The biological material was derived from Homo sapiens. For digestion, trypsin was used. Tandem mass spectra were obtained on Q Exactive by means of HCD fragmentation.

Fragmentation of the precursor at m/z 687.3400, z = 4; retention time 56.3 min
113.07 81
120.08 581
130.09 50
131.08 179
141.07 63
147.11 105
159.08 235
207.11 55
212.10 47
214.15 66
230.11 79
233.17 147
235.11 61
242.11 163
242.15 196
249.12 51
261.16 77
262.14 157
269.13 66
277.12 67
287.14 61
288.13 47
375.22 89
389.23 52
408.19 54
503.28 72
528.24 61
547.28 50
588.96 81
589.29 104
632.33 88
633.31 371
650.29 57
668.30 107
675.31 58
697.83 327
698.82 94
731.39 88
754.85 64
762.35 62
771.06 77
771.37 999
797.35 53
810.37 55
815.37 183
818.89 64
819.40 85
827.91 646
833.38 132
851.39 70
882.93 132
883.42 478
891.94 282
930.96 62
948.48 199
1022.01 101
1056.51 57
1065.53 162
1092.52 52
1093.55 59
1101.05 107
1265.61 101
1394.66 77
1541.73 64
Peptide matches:
1) GTTGTQASFLQLFEGDD(-h2o)HKVEQLDK, probability 75%
2) GTTGTQASFLQLFEGD(-h2o)DHKVEQLDK, probability 10%
3) another sequence or form, probability 15%
Peak annotations (first sequence): 120.08 Imm-F; 130.09 y1-NH3; 131.08 a2; 141.07 b2-H2O; 147.11 y1; 159.08 b2; 207.11 internal SF-CO; 212.10 internal TQ-H2O; 214.15 internal LQ-CO; 230.11 internal TQ; 233.17 internal FL-CO; 235.11 internal SF; 242.11 b3-H2O; 242.15 internal LQ; 249.12 internal FE-CO; 261.16 internal FL; 262.14 y2; 269.13 internal GTQ-H2O; 277.12 internal FE; 287.14 internal GTQ; 375.22 y3; 503.28 y4; 528.24 b6-H2O; 547.28 y9^2; 632.33 y5; 633.31 y11^2; 697.83 y12^2; 731.39 y6; 762.35 y13-H2O^2; 771.37 y13^2; 819.40 y14-NH3^2; 827.91 y14^2; 833.38 b9-H2O; 851.39 b9; 882.93 y15-H2O^2; 883.42 y15-NH3^2; 891.94 y15^2; 948.48 y16^2; 1022.01 y17^2; 1065.53 y18^2; 1101.05 y19^2; 1265.61 y11; 1394.66 y12; 1541.73 y13